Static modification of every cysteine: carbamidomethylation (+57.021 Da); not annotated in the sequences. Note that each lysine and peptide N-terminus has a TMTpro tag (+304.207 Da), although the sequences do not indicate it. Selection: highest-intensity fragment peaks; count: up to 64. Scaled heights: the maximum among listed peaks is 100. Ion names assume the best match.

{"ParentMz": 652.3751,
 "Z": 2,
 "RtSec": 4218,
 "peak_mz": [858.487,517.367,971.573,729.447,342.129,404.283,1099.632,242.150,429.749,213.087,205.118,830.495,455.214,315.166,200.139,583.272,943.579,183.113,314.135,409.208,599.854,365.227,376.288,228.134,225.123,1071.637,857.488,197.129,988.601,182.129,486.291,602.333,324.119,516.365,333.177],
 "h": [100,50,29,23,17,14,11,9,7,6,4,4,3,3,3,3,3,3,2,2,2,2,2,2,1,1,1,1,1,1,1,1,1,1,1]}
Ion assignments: 205.118 = y2 +VS; 333.177 = y3 +Q; 404.283 = b1 +V; 517.367 = b2 +L; 729.447 = b4 +PD; 858.487 = b5 +E; 971.573 = b6 +L; 1099.632 = b7 +Q; 315.166 = y3-H2O; 376.288 = a1; 830.495 = a5; 943.579 = a6; 1071.637 = a7; 200.139 = int(QV-CO); 213.087 = int(PD); 228.134 = int(QV); 242.150 = int(LQ); 324.119 = int(PDE-H2O); 342.129 = int(PDE); 455.214 = int(LPDE); 583.272 = int(PDELQ)
Peptide: VLPDELQVS
Probability: 0.99
Modified residues: only the fixed ones | Theoretical neutral mass: 1302.7356 Da | Precursor mass error: +0.1 ppm | Bond coverage: 6 of 8 | From protein: Immunoglobulin superfamily member 8 (Igsf8, Q8R366) | Protein positions: 146-154 | Species: Mus musculus | Order not shown by the fragments: P3-D4, V8-S9

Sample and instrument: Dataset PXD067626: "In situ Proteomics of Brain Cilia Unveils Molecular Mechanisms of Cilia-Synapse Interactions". The sample originates from Mus musculus. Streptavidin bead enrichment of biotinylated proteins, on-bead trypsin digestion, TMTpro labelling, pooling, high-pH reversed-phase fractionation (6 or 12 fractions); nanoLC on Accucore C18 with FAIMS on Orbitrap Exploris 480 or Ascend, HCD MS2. Recorded for this sample: extract: streptavidin-enriched biotinylated proteins; fraction: fraction 3. Proteolytic enzyme: trypsin. Which fragmentation method? HCD.